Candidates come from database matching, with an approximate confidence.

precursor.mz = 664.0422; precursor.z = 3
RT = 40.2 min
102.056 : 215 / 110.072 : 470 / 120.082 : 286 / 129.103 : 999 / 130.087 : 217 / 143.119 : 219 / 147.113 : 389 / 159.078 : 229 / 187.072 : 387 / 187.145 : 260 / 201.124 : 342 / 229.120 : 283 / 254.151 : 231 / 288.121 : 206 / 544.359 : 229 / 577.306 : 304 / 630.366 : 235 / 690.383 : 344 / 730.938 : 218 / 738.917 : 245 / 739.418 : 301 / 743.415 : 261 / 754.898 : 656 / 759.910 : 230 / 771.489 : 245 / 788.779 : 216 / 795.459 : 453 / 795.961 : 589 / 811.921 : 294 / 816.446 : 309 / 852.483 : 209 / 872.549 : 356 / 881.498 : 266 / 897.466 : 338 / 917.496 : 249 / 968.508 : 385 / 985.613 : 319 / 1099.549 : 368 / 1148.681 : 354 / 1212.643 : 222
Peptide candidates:
1. GETLEALQYLTNLAVAKR, 90%
Modified residues: none; Share of listed intensity explained: 31%; Bond coverage: 9 of 17; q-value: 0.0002; Protein: RNA-binding protein KhpB (khpB, A0A8S0W1S5); Protein positions: 108-125; Order taken from the database: G1-E2, A6-Q8, N12-L13, A14-R18
Ions assigned: y5 at 544.36 | y7 +NL at 771.49 | y8 +T at 872.55 | y9 +L at 985.61 | y10 +Y at 1148.68 | y13(2+) +ALQ at 730.94 | y14(2+) +E at 795.46 | b2 +GE at 187.07 | b3 +T at 288.12 | y11-NH3(2+) at 630.37 | a2 at 159.08 | immonium E at 102.06 | y14(2+) 13C at 795.96

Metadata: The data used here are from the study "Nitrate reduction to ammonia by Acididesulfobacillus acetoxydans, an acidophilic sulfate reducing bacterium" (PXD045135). Organism of origin: Acididesulfobacillus acetoxydans. Proteins were proteolysed with trypsin. The instrument in this experiment was Orbitrap Exploris 480; ions were fragmented by HCD.